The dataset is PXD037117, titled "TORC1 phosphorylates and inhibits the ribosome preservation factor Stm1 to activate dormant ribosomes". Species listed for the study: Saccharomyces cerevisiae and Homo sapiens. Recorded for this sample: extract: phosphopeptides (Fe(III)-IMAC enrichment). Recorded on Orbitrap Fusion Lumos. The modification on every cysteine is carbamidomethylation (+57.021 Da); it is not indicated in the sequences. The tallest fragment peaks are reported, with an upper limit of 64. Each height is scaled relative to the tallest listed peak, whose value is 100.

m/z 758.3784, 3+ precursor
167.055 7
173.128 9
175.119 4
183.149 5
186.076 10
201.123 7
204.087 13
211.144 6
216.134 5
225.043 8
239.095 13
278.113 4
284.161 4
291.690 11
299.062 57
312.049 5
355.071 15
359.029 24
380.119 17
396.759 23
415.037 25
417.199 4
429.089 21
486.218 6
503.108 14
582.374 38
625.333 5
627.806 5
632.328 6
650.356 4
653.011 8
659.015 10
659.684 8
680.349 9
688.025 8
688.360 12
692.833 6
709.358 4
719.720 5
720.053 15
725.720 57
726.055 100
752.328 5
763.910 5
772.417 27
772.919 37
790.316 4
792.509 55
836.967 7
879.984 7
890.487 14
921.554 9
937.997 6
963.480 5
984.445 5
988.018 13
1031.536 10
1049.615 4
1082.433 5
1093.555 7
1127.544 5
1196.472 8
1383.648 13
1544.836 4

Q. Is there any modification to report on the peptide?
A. Yep: phosphorylation on S18.

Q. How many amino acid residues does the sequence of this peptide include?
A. It has 19 residues.

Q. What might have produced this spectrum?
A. LSTDSKPFSYQEPLPKLS(+79.97)R
P(correct): 0.99

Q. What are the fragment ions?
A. 173.13 -> a2, 175.12 -> y1, 201.12 -> b2, 284.16 -> b3-H2O, 291.69 -> y5-H3PO4 2+, 396.76 -> y7-H3PO4 2+, 417.20 -> b4, 486.22 -> b5-H2O, 582.37 -> y5-H3PO4, 627.81 -> b11 2+, 632.33 -> b6, 650.36 -> y11-H3PO4 2+, 680.35 -> y5, 725.72 -> precursor-H3PO4 3+, 726.06 -> precursor-H3PO4 3+ isotope, 752.33 -> PFSYQE internal, 772.42 -> y13-H3PO4 2+, 772.92 -> y13-H3PO4 2+ isotope, 792.51 -> y7-H3PO4, 879.98 -> y15-H3PO4 2+, 890.49 -> y7, 921.55 -> y8-H3PO4, 963.48 -> b9, 988.02 -> y17-H3PO4 2+, 1031.54 -> y18-H3PO4 2+, 1049.62 -> y9-H3PO4, 1383.65 -> b12